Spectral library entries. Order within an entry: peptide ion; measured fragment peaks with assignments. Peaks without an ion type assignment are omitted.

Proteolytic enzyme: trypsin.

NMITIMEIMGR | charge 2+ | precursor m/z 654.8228
218.091	4	a(2)
232.136	4	y(2)
246.086	25	b(2)
331.183	3	a(3)
346.175	5	int(MIT)
359.165	37	b(3)
363.175	15	y(3)
442.206	31	b(4)-H2O
443.193	3	b(4)-NH3
460.215	19	b(4)
475.214	7	int(TIME)
476.256	25	y(4)
555.289	16	b(5)-H2O
556.268	6	b(5)-NH3
573.300	11	b(5)
588.789	3	y(10)-H2O(2+)
605.303	53	y(5)
646.317	2	parent-NH3(2+)
736.342	100	y(6)
849.426	55	y(7)
950.475	93	y(8)
1063.561	23	y(9)
Estimated confidence: 0.99

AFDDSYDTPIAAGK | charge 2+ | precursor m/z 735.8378
318.089	5	int(DDS)
334.132	9	b(3)
346.204	24	y(4)
410.237	6	int(PIAAG)
449.161	25	b(4)
465.155	6	int(FDDS)
518.189	16	b(5)-H2O
536.193	37	b(5)
556.341	48	y(6)
617.793	6	y(12)-H2O(2+)
618.285	5	y(12)-NH3(2+)
657.390	35	y(7)
671.259	8	a(6)
699.260	18	b(6)
700.319	12	y(13)(2+)
772.414	100	y(8)
897.312	10	b(8)-H2O
915.329	16	b(8)
935.481	46	y(9)
1022.529	8	y(10)
1107.444	6	b(10)-H2O
1137.553	14	y(11)
1252.557	44	y(12)
1470.672	85	parent
Estimated confidence: 0.99

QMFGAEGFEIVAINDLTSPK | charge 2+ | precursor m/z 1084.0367
331.191	54	y(3)
432.239	29	y(4)
447.167	50	b(4)-NH3
464.192	23	b(4)
518.197	50	b(5)-NH3
535.219	61	b(5)
647.252	23	b(6)-NH3
664.268	90	b(6)
704.271	100	b(7)-NH3
774.395	50	y(7)
880.947	36	y(17)(2+)
887.472	51	y(8)
945.489	34	y(18)-H2O(2+)
958.512	43	y(9)
997.410	20	b(9)
1057.594	26	y(10)
1075.012	31	parent-H2O(2+)
1170.673	17	y(11)
1299.715	19	y(12)
Estimated confidence: 0.99